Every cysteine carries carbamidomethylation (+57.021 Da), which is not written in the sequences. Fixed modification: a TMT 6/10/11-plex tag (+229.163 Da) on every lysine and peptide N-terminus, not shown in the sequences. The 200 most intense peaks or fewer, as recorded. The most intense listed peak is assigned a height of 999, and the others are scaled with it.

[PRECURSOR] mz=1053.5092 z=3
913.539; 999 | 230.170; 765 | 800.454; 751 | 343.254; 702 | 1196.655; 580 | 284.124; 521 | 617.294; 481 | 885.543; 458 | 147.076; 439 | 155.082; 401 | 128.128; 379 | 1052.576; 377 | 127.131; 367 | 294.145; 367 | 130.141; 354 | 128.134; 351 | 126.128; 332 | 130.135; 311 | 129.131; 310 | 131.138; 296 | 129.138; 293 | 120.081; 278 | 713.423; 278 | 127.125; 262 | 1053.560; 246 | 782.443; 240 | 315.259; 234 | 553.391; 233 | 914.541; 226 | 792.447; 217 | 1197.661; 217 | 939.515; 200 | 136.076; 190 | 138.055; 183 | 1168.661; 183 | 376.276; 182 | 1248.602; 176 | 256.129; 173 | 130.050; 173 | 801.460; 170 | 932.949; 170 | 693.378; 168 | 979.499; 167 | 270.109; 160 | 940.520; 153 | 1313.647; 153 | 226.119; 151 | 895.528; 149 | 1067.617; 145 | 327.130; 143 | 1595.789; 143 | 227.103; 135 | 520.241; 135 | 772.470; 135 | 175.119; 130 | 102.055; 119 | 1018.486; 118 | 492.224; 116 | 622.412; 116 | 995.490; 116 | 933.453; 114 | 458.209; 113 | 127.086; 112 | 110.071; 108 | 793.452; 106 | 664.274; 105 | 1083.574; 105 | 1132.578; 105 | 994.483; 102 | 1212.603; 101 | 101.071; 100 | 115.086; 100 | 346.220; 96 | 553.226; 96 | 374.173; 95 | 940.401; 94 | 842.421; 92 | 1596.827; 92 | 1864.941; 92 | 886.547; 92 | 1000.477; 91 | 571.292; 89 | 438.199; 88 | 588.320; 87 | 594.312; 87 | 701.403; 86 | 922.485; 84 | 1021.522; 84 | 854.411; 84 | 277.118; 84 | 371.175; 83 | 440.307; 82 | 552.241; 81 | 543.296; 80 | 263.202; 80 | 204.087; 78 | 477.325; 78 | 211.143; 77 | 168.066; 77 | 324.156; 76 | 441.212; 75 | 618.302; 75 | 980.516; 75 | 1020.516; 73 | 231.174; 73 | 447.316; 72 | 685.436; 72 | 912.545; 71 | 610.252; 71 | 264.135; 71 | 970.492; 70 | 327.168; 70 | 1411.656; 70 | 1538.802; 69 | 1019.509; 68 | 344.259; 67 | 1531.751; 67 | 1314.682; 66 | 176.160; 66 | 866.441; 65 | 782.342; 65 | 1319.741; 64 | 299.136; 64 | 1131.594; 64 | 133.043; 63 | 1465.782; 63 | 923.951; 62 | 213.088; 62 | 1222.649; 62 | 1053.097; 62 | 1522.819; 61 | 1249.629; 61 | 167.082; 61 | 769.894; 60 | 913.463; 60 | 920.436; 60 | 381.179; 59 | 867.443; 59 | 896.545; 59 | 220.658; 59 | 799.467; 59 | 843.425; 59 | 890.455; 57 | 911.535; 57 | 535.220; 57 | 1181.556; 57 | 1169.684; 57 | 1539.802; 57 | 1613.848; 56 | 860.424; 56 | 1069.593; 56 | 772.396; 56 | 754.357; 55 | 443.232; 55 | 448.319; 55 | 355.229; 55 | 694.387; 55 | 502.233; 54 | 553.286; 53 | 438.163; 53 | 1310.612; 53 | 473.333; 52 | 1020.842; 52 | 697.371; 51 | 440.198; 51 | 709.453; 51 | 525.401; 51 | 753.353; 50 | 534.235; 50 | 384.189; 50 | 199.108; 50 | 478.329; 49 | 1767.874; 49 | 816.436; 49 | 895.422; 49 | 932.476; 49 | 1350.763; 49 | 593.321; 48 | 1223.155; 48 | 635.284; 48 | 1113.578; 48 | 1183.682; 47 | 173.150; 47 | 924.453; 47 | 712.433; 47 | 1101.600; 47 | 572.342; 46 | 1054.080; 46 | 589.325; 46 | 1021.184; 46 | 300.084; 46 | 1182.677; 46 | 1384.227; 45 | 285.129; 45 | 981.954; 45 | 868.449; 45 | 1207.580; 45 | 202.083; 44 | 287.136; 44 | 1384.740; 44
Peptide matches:
  LPLCSLPGEPGN[Deamidated]GPQTELQRS[Phospho]PPEFQ, 85%
Formula: C132[13C]4H214N34[15N]O47PS; Precursor mass error: +2.0 ppm; Measured neutral mass: 3157.506 Da
Labelled peaks: 147.076 (y1), 294.145 (y2), 520.241 (y4), 617.294 (y5), 940.401 (y7), 343.254 (b1), 440.307 (b2), 553.391 (b3), 713.423 (b4), 800.454 (b5), 913.539 (b6), 1067.617 (b8), 1196.655 (b9), 277.118 (y2-17), 502.233 (y4-18), 842.421 (y7-98), 1212.603 (y10-98), 1313.647 (y11-98), 1595.789 (y14-98), 932.949 (y17-98^2+), 782.443 (b5-18), 895.528 (b6-18), 315.259 (a1), 525.401 (a3), 885.543 (a6), 1168.661 (a9), 127.086 (internal-PG-28), 155.082 (internal-PG), 199.108 (internal-EP-28), 211.143 (internal-PL), 226.119 (internal-PQ), 227.103 (internal-EP), 270.109 (internal-PGN[Deamidated]), 284.124 (internal-PGE), 324.156 (internal-PPE), 327.130 (internal-PGN[Deamidated]G), 327.168 (internal-PQT), 371.175 (internal-PLC), 374.173 (internal-PEF), 381.179 (internal-PGEP), 384.189 (internal-GPQT), 438.199 (internal-PGEPG), 458.209 (internal-PLCS), 552.241 (internal-PGN[Deamidated]GPQ), 553.226 (internal-PGEPGN[Deamidated]), 571.292 (internal-PLCSL), 101.071 (immonium Q), 102.055 (immonium E), 120.081 (immonium F), 133.043 (immonium C(cam)), 230.170 (intact tag), 126.128 (reporter), 127.125 (reporter), 127.131 (reporter), 128.128 (reporter), 128.134 (reporter), 129.131 (reporter), 129.138 (reporter), 130.135 (reporter), 130.141 (reporter), 131.138 (reporter), 231.174 (intact tag 13C), 285.129 (internal-PGE 13C), 344.259 (b1 13C), 618.302 (y5 13C), 801.460 (b5 13C), 843.425 (y7-98 13C), 886.547 (a6 13C), 914.541 (b6 13C), 933.453 (y17-98^2+ 13C), 1197.661 (b9 13C)

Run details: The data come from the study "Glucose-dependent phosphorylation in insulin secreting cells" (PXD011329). Sample origin: Rattus norvegicus. Cleavage enzyme: trypsin. Note that the instrument was LTQ Orbitrap Elite.